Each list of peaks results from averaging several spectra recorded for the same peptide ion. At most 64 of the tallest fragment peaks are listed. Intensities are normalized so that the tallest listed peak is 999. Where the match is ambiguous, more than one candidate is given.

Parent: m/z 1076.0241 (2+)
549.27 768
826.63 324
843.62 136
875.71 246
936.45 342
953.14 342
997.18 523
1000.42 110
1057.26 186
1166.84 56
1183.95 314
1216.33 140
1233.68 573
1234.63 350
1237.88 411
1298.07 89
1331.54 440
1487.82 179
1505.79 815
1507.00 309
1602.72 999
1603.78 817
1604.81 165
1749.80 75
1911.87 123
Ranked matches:
1. [+28.0313]-LFLFPSSPISGGFGSEGS[+79.9663]TK[+28.0313], 50%
2. [+28.0313]-LFLFPSSPISGGFGSEGST[+79.9663]K[+28.0313], 40%
Same sequence; the site is what is uncertain.
Annotation for the first candidate:
549.27 768 b4+
826.63 324 y17-H3PO4++
843.62 136 none
875.71 246 y17++
936.45 342 y10-H3PO4+
953.14 342 none
997.18 523 none
1000.42 110 none
1057.26 186 none
1166.84 56 none
1183.95 314 none
1216.33 140 none
1233.68 573 y13-H3PO4+
1234.63 350 none
1237.88 411 none
1298.07 89 none
1331.54 440 y13+
1487.82 179 y15-H2O+
1505.79 815 y15+
1507.00 309 none
1602.72 999 y16+
1603.78 817 y16+ isotope
1604.81 165 none
1749.80 75 y17+
1911.87 123 y19-H3PO4+

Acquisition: Species: Arabidopsis thaliana. Spectra were acquired by CID fragmentation. Fragment masses are of low resolution, good to about 0.5 m/z.